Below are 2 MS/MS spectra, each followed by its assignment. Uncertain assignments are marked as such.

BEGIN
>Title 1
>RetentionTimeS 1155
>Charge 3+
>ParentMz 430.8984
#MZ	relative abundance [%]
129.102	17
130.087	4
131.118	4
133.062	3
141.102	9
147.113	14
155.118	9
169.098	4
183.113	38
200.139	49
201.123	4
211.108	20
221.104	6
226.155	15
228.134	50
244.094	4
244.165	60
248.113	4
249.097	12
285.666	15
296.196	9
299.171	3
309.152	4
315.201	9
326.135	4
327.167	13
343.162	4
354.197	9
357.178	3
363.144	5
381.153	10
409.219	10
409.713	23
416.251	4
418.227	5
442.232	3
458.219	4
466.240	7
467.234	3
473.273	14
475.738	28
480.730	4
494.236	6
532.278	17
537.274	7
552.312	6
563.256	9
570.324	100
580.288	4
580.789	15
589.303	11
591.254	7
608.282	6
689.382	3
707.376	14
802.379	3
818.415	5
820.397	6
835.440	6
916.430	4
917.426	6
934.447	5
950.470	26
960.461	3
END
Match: LNIDQHPGTAPK (confidence 75%)
Annotated peaks: y(6) at 570.324, y(2) at 244.165, b(2) at 228.134, a(2) at 200.139, y(9)²⁺ at 475.738, y(9) at 950.470, b(7)²⁺ at 409.713, b(2)-NH3 at 211.108, y(10)²⁺ at 532.278, y(1)-H2O at 129.102, y(11)-NH3²⁺ at 580.789, y(6)²⁺ at 285.666, y(2)-H2O at 226.155, y(1) at 147.113, y(5) at 473.273, y(7) at 707.376, PGTA internal at 327.167, y(11)²⁺ at 589.303, DQH internal at 381.153, y(8)-H2O²⁺ at 409.219, y(7)²⁺ at 354.197, AP-CO internal at 141.102, y(3) at 315.201, IDQH internal at 494.236, y(6)-H2O at 552.312, y(8) at 835.440, b(7) at 818.415, y(8)²⁺ at 418.227, y(1)-NH3 at 130.087, NID internal at 343.162, AP internal at 169.098, y(4) at 416.251, DQ internal at 244.094, IDQ internal at 357.178

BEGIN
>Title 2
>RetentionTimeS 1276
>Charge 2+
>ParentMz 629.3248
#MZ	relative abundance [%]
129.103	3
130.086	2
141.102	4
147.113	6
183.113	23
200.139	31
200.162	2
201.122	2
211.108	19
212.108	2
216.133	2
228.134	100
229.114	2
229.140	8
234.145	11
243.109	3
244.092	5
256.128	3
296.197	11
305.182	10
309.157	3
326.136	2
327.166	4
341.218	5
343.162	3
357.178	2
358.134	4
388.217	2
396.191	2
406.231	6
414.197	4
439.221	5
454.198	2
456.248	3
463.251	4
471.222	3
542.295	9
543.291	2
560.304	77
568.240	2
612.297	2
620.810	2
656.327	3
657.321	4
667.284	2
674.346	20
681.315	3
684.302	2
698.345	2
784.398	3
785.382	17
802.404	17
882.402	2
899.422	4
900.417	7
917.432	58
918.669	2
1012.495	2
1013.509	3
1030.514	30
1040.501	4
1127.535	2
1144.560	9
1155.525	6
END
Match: LNIDQNSGTAPK (confidence 75%)
Annotated peaks: b(2) at 228.134, y(6) at 560.304, y(9) at 917.432, a(2) at 200.139, y(10) at 1030.514, y(7) at 674.346, b(2)-NH3 at 211.108, y(8) at 802.404, b(7) at 785.382, y(11) at 1144.560, y(6)-H2O at 542.295, b(2)+i at 229.140, y(1) at 147.113, DQ internal at 244.092, b(4)-NH3 at 439.221, b(3) at 341.218, y(9)-H2O at 899.422, DQN internal at 358.134, y(7)-NH3 at 657.321, GTAP internal at 327.166, y(1)-H2O at 129.103, b(4) at 456.248, b(6)-NH3 at 681.315, NIDQ internal at 471.222, QN internal at 243.109, NID internal at 343.162, y(8)-H2O at 784.398, y(11)-NH3 at 1127.535, IDQ internal at 357.178, b(2)-NH3+i at 212.108, parent-NH3²⁺ at 620.810, b(6) at 698.345, y(1)-NH3 at 130.086

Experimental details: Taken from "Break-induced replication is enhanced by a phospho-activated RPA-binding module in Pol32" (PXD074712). Species in the dataset: Escherichia coli and Saccharomyces cerevisiae. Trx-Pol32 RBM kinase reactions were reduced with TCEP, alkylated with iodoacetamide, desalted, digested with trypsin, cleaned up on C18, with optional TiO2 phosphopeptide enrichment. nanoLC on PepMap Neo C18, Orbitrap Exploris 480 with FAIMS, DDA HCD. Sample conditions: material: recombinant Trx-Pol32 RBM (aa 248-264) fusion protein expressed in E. coli; treatment: in vitro kinase reaction with TAP-tagged Cka2. Digestion enzyme: trypsin. How were the spectra acquired? On Orbitrap Exploris 480, using HCD.